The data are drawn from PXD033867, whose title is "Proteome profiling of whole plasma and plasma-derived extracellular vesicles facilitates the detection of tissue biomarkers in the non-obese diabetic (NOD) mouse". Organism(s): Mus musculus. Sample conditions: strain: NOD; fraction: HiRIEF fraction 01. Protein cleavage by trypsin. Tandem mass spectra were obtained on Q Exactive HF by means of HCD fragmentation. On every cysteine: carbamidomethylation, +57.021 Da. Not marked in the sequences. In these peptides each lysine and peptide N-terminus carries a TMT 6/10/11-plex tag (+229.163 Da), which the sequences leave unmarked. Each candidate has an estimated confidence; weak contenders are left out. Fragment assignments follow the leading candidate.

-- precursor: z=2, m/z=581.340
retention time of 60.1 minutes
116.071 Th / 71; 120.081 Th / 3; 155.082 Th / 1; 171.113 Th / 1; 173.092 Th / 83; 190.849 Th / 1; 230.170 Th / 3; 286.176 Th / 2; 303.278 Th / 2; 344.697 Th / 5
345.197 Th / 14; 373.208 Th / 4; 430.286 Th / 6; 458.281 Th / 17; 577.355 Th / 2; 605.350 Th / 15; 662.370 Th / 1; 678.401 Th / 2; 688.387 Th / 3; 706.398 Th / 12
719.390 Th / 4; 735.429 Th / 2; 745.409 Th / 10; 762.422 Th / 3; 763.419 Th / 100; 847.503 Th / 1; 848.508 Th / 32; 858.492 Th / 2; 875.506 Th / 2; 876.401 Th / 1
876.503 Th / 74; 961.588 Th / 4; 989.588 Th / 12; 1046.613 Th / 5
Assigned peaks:
y1: 116.07
immonium F: 120.08
y2-18: 155.08
int(GL): 171.11
y2: 173.09
cleaved tag: 230.17
y3: 286.18
b1: 345.20
a2: 430.29
b2: 458.28
a3: 577.36
b3: 605.35
a4: 678.40
b4-18: 688.39
b4: 706.40
a5: 735.43
b5-18: 745.41
b5: 763.42
a6: 848.51
b6-18: 858.49
b6: 876.50
a7: 961.59
b7: 989.59
b8: 1046.61
Candidate: DIFTGLIGP (0.99)
Elemental formula: C52[13C]4H89N10[15N]O15
Cleavages seen: 8 of 8
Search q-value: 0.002
From protein: Ceruloplasmin (Cp, Q61147)
Location: 543-551